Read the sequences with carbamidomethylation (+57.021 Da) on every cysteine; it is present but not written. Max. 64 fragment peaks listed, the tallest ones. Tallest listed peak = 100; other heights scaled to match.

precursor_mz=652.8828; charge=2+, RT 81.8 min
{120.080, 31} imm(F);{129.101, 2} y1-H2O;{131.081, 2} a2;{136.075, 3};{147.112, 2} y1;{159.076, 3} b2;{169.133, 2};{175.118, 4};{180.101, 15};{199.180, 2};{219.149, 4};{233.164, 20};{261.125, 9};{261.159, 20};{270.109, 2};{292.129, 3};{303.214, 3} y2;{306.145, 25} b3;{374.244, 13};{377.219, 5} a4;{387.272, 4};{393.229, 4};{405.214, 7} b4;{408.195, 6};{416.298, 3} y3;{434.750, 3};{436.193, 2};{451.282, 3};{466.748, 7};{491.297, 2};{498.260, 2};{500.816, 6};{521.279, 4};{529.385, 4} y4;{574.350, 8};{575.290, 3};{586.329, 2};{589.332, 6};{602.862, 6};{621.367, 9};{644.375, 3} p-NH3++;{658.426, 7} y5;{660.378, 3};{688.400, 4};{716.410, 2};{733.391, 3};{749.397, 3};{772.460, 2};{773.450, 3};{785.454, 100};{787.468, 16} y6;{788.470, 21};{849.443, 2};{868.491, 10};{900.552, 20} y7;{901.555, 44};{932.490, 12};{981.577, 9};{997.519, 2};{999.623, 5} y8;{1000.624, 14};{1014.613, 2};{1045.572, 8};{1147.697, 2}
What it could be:
#1 TGFVLEEILRK 0.99
Monoisotopic mass: 1303.7500 Da
Mass error: +0.8 ppm
Intensity explained: 25%
Cleavages seen: 9 of 10
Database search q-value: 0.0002
Neutral mass: 1303.751 Da
Stretches of unproven order: T1-G2
Likely co-fragmented peptide: IFLM(+15.99)PVSDVIR [z=2] - y1 175.118, b2 261.159, b3 374.244, y3 387.272, b4 521.279, y5 589.332, y6 688.400, y7 785.454, y8 932.490, y9 1045.572

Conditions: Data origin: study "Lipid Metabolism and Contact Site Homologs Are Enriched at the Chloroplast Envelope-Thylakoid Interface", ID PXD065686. Sample from Lathyrus oleraceus. The sample: material: chloroplast membrane fraction; extract: sucrose gradient membrane fraction, in-gel tryptic digest. The protease here was trypsin. Note that the instrument was Orbitrap Eclipse.